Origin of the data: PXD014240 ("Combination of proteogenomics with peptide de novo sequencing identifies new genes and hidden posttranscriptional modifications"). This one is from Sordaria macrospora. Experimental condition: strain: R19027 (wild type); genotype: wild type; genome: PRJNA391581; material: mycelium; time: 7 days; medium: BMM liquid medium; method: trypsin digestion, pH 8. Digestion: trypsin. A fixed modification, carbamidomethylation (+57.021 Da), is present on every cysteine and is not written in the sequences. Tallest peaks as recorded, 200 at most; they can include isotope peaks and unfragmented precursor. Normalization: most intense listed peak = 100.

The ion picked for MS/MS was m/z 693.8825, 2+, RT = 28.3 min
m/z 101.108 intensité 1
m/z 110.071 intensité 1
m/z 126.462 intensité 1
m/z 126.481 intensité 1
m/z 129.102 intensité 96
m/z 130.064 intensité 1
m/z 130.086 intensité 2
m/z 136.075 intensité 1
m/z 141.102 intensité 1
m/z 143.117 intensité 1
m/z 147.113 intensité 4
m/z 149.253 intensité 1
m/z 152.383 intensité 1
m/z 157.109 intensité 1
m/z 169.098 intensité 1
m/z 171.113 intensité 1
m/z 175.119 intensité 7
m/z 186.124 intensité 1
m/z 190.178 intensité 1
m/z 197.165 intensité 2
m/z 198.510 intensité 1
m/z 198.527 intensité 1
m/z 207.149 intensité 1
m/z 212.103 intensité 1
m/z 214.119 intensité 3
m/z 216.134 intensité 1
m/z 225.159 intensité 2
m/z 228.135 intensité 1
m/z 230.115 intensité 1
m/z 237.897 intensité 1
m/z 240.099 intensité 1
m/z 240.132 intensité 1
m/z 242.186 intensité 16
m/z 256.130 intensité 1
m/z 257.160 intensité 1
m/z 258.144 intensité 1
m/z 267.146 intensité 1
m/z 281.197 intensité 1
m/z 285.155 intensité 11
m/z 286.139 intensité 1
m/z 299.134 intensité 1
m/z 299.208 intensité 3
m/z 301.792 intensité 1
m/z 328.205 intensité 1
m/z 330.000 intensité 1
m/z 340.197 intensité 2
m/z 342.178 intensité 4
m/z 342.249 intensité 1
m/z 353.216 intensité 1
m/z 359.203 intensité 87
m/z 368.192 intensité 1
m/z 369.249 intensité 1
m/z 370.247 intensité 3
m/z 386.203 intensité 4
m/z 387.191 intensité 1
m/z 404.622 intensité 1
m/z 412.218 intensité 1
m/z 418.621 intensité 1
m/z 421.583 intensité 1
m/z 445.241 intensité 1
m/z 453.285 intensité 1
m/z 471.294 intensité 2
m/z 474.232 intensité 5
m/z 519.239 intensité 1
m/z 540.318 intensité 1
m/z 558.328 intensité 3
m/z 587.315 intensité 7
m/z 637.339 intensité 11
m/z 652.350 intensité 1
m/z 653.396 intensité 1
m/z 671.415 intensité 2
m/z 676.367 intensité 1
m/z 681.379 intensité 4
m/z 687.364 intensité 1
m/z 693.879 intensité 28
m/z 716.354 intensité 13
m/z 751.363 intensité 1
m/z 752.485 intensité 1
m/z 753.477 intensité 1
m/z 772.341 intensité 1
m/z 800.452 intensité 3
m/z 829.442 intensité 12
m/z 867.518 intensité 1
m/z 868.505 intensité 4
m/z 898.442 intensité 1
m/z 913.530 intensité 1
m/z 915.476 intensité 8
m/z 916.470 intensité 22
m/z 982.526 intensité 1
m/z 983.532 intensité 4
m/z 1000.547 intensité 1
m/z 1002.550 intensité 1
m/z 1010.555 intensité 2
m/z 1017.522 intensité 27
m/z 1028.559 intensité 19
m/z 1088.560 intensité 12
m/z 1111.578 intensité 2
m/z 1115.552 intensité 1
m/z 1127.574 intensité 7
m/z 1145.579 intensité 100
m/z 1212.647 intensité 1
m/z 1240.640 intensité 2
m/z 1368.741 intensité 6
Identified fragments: 175.119 y1 +R, 359.203 y3 +PS, 474.232 y4 +D, 587.315 y5 +I, 716.354 y6 +E, 829.442 y7 +L, 916.470 y8 +S, 1017.522 y9 +T, 1088.560 y10 +A, 1145.579 y11 +G, 637.339 y12²⁺ +K, 242.186 b2 +LK, 299.208 b3 +G, 370.247 b4 +A, 471.294 b5 +T, 558.328 b6 +S, 671.415 b7 +L, 800.452 b8 +E, 913.530 b9 +I, 1028.559 b10 +D, 1212.647 b12 +PS, 157.109 y1-H2O, 342.178 y3-NH3, 1127.574 y11-H2O, 225.159 b2-NH3, 281.197 b3-H2O, 353.216 b4-NH3, 453.285 b5-H2O, 540.318 b6-H2O, 653.396 b7-H2O, 1010.555 b10-H2O, 342.249 a4, 693.879 p²⁺, 186.124 int(KG), 212.103 int(GAT-H2O), 230.115 int(GAT), 257.160 int(KGA), 101.108 K immonium
Ranking:
  LKGATSLEIDPSR (near certain)
Mods: none
Elemental formula: C59H103N17O21
Calculated mass: 1385.7514 Da
Mass error: -0.7 ppm
Explained intensity: 68%
Cleavages seen: 11 of 12
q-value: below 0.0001
Protein: Uncharacterized protein (SMACR_01567, A0A8S9A1I9)
Residues the ladder does not order: P11-S12